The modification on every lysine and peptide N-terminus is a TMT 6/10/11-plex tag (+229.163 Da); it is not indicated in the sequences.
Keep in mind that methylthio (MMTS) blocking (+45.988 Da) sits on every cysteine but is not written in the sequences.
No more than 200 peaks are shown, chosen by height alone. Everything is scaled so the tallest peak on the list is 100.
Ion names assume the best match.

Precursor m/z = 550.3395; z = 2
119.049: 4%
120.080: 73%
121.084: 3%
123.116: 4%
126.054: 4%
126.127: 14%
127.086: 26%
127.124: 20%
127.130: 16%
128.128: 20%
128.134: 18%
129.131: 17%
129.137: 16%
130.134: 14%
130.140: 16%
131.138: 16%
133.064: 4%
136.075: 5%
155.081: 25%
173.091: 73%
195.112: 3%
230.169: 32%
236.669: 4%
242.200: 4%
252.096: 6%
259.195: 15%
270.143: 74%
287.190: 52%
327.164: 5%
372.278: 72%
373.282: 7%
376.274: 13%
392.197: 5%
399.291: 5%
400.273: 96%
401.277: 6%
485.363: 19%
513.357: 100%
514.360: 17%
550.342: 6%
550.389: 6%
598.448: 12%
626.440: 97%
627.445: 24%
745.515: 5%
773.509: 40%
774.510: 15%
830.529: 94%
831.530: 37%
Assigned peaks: 120.080 Imm-F; 121.084 Imm-F iso1; 126.127 reporter; 127.124 reporter; 127.130 reporter; 128.128 reporter; 128.134 reporter; 129.131 reporter; 129.137 reporter; 130.134 reporter; 130.140 reporter; 131.138 reporter; 155.081 y2-H2O; 173.091 y2; 195.112 internal PP; 230.169 intact tag; 259.195 a1; 270.143 y3; 287.190 b1; 327.164 y4; 372.278 a2; 373.282 a2 iso1; 400.273 b2; 401.277 b2 iso1; 485.363 a3; 513.357 b3; 514.360 b3 iso1; 598.448 a4; 626.440 b4; 627.445 b4 iso1; 745.515 a5; 773.509 b5; 774.510 b5 iso1; 830.529 b6; 831.530 b6 iso1
Sequence: GILLFGPPG
Posterior probability: 0.50
Next best: GLLLFGPPG (confidence 0.50)
These differ only by I and L, which have the same mass.
Measured neutral mass: 1098.664 Da

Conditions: Organisms in this study: Mus musculus and Rattus norvegicus. The peptides result from digestion with trypsin. Instrument: Q Exactive HF.